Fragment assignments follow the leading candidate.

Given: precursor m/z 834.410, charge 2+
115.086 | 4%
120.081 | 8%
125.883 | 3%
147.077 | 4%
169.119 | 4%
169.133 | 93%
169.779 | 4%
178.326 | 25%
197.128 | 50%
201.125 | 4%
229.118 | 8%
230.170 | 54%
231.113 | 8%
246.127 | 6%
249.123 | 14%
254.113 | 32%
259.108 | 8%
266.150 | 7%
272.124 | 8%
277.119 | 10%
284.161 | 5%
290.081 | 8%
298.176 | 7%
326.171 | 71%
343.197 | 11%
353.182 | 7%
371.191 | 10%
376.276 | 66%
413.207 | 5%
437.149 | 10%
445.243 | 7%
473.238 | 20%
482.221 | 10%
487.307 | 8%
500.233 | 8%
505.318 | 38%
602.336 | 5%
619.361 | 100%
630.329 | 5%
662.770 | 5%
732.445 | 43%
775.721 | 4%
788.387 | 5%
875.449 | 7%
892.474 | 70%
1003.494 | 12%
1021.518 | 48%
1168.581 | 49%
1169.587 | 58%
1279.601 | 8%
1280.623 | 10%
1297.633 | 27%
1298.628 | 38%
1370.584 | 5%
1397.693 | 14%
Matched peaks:
120.081,F immonium
147.077,a2
169.133,int. PV-CO
197.128,int. PV
201.125,int. VE-CO
229.118,int. VE
230.170,tag ion
249.123,int. EF-CO
254.113,b3-H2O
259.108,int. EF-H2O
266.150,int. SPV-H2O
272.124,b3
277.119,int. EF
284.161,int. SPV
290.081,int. EC[+57.0215]
326.171,int. PVE
343.197,a4
353.182,b4-H2O
371.191,b4
376.276,y1
437.149,int. FEC[+57.0215]
473.238,int. PVEF
482.221,b5-H2O
487.307,y2-H2O
500.233,b5
505.318,y2
602.336,y3-NH3
619.361,y3
732.445,y4
875.449,y5-NH3
892.474,y5
1021.518,y6
1168.581,y7
1169.587,y7 isotope
1297.633,y8
1298.628,y8 isotope
Proposed sequence: SSPVEFEC[+57.0215]INEK[+229.1629]
Reliability: 99%
Not ruled out: n/a
PTMs: carbamidomethylation on C8 and a TMT 6/10/11-plex tag on K12
Molecular formula: C69[13C]4H115N16[15N]O25S
Share of listed intensity explained: 88%
Bond coverage: 9 of 11
Neutral mass: 1666.805 Da
Residues the ladder does not order: S1-P3

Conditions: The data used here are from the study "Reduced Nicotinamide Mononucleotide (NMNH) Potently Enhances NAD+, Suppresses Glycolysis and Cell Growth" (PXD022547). The sample is from Homo sapiens. Proteins were proteolysed with trypsin. MS/MS on Orbitrap Fusion Lumos, fragmentation by HCD.